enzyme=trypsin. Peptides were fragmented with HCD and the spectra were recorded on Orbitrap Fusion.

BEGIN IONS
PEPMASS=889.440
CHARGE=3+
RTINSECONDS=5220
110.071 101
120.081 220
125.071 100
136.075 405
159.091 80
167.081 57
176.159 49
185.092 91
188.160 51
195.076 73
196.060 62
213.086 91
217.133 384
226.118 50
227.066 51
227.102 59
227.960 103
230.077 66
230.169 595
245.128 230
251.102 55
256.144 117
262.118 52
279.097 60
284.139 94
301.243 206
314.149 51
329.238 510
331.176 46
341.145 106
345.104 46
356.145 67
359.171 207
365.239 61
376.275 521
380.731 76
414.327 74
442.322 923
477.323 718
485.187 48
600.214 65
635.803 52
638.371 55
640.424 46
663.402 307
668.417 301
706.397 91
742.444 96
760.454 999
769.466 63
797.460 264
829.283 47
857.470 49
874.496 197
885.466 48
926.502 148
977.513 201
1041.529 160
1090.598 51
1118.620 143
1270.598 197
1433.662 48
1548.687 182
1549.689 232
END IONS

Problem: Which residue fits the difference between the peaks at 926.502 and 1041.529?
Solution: The distance between the peaks is 115.027, which fits the residue mass of aspartate (D), 115.027.

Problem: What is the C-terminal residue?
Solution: Lysine, written K.

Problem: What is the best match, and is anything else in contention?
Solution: (tmt)-VLPEEEDNDYDPFNPWTK(tmt) (near certain)

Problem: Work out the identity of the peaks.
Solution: 760.454 (y4) | 442.322 (b2) | 477.323 (y2) | 230.169 (cleaved tag) | 376.275 (y1) | 329.238 (b1) | 136.075 (immonium Y) | 217.133 (internal-PF-CO) | 663.402 (y3) | 668.417 (b4) | 797.460 (b5) | 1549.689 (b11 13C) | 245.128 (internal-PF) | 120.081 (immonium F) | 359.171 (internal-PFN) | 301.243 (a1) | 1270.598 (b9) | 874.496 (y5) | 1548.687 (b11) | 1041.529 (b7) | 926.502 (b6) | 1118.620 (y7) | 256.144 (internal-PW-CO) | 742.444 (y4-H2O) | 284.139 (internal-PW) | 185.092 (internal-DP-CO) | 213.086 (internal-DP) | 159.091 (immonium W) | 380.731 (y4^2) | 414.327 (a2) | 356.145 (internal-PEE) | 230.077 (internal-DN) | 600.214 (internal-PEEED) | 769.466 (a5) | 279.097 (internal-DY) | 227.102 (internal-PE) | 251.102 (internal-DY-CO) | 262.118 (internal-FN) | 857.470 (y5-NH3) | 485.187 (internal-PEEE) | 1433.662 (b10) | 345.104 (internal-DND) | 640.424 (a4)

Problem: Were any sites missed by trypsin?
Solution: No site was missed.